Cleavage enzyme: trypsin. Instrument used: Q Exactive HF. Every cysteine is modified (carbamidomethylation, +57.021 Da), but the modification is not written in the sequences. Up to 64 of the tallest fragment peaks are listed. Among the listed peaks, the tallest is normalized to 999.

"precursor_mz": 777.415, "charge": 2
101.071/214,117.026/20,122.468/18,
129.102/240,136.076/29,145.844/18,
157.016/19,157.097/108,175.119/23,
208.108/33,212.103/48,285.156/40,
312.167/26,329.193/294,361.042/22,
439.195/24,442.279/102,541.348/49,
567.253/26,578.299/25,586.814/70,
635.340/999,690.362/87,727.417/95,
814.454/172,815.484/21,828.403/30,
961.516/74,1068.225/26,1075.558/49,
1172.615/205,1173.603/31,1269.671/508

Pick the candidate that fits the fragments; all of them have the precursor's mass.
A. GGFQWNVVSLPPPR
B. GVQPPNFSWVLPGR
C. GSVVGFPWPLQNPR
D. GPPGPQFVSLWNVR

Select B (GVQPPNFSWVLPGR).

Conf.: 99%
Peak annotations:
y11(2+) 635.34
y11 1269.67
y3 329.19
a2 129.10
imm. Q 101.07
y10 1172.62
y7 814.45
b2 157.10
y4 442.28
y6 727.42
y12-18(2+) 690.36
y8 961.52
y10(2+) 586.81
y5 541.35
y9 1075.56
int(PN) 212.10
b3 285.16
y3-17 312.17
y10-17(2+) 578.30
y1 175.12